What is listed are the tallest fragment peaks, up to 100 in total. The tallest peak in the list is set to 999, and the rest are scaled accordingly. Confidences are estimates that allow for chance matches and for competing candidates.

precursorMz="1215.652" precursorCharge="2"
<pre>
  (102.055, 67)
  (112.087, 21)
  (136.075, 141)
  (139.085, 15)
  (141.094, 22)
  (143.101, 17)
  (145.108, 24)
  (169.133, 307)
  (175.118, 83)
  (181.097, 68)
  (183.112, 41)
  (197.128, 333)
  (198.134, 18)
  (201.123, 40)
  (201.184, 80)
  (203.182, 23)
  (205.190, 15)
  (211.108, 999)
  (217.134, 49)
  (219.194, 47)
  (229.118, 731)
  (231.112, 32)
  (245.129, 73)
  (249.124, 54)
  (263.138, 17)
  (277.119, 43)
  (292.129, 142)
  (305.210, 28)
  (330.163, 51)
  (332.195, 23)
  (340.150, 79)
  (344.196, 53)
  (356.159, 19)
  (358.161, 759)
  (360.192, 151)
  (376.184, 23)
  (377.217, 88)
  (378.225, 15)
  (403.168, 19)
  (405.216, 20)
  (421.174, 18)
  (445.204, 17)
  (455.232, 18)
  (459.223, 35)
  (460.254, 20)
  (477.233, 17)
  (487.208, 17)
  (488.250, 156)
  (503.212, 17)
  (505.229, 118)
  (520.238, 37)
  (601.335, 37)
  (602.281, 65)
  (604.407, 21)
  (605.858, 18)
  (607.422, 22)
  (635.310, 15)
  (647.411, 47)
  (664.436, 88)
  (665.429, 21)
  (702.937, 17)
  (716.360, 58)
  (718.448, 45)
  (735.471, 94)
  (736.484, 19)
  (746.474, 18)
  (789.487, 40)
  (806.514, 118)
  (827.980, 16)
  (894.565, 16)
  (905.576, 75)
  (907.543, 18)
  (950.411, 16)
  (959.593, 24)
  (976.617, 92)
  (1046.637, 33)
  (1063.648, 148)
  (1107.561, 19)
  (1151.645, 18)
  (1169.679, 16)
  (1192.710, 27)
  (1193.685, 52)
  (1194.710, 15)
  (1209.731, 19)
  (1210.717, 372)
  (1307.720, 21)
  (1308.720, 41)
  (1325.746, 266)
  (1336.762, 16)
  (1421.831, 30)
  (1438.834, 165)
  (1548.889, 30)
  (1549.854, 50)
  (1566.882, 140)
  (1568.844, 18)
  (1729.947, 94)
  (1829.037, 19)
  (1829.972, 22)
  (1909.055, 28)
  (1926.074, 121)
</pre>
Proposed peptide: [+42.0106]-SVEFPVYQIDFSAVAAGK[+304.2054]R
Match probability: 0.99
Monoisotopic mass: 2429.2898 Da
Explained intensity: 87%
Bond coverage: 17 of 18
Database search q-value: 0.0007
Precursor neutral mass: 2429.289 Da
Peaks accounted for: y1 175.12, y2 607.42, y3 664.44, y4 735.47, y5 806.51, y6 905.58, y7 976.62, y8 1063.65, y9 1210.72, y9++ 605.86, y10 1325.75, y11 1438.83, y12 1566.88, y13 1729.95, y14 1829.04, y15 1926.07, b2 229.12, b3 358.16, b4 505.23, b5 602.28, y3-NH3 647.41, y4-NH3 718.45, y5-NH3 789.49, y7-NH3 959.59, y8-NH3 1046.64, y9-H2O 1192.71, y9-NH3 1193.69, y10-H2O 1307.72, y10-NH3 1308.72, y12-H2O 1548.89, y12-NH3 1549.85, y15-NH3 1909.06, b2-H2O 211.11, b3-H2O 340.15, a1 102.06, a2 201.12, a3 330.16, a4 477.23, internal PV-CO 169.13, internal PV 197.13, internal FP-CO 217.13, internal FP 245.13, internal EF-CO 249.12, internal VY 263.14, internal EF 277.12, internal YQ 292.13, internal FPV 344.20, internal PVY 360.19, internal VEF 376.18, internal DFSA 421.17, internal PVYQ 488.25, internal YQID 520.24, internal PVYQI 601.34, internal PVYQID 716.36, imm(R-NH3) 112.09, imm(Y) 136.08, cleaved tag 305.21

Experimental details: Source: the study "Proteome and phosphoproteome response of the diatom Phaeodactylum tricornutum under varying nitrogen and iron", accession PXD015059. The biological source of the sample is Phaeodactylum tricornutum. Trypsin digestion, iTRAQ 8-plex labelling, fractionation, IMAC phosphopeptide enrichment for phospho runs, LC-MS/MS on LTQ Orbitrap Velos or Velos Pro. The sample: material: cells. Digestion protease: trypsin. Instrument | LTQ Orbitrap Velos.